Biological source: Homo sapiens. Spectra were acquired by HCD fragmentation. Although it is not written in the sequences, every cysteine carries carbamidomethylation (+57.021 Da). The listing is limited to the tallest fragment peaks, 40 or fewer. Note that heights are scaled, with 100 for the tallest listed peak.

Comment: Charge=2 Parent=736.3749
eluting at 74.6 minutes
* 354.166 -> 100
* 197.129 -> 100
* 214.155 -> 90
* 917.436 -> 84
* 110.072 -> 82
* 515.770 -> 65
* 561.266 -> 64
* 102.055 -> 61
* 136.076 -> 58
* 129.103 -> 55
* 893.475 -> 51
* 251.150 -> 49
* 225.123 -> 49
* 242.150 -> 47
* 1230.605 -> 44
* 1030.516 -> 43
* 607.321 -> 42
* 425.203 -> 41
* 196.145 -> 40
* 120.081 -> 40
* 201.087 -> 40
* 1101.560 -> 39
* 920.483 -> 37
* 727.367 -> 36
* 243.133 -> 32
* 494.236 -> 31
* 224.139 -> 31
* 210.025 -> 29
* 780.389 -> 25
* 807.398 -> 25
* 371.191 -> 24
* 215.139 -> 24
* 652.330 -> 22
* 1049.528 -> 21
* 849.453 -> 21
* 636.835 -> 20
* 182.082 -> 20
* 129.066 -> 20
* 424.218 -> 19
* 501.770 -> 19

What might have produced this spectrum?
QLEAIDQLHLEY
Confidence in the match: 0.99

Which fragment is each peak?
y1 at 182.082, y4 at 561.266, y7 at 917.436, y8 at 1030.516, y8 2+ at 515.770, y9 at 1101.560, y10 at 1230.605, b2 at 242.150, b3 at 371.191, b2-H2O at 224.139, b2-NH3 at 225.123, b3-NH3 at 354.166, b4-H2O at 424.218, b4-NH3 at 425.203, b6-H2O at 652.330, b7-H2O at 780.389, b8-H2O at 893.475, b11-H2O 2+ at 636.835, a2 at 214.155, p-H2O 2+ at 727.367, int(EA) at 201.087, int(LE-CO) at 215.139, int(LE) at 243.133, int(LH) at 251.150, int(DQLH) at 494.236, E immonium at 102.055, H immonium at 110.072, Y immonium at 136.076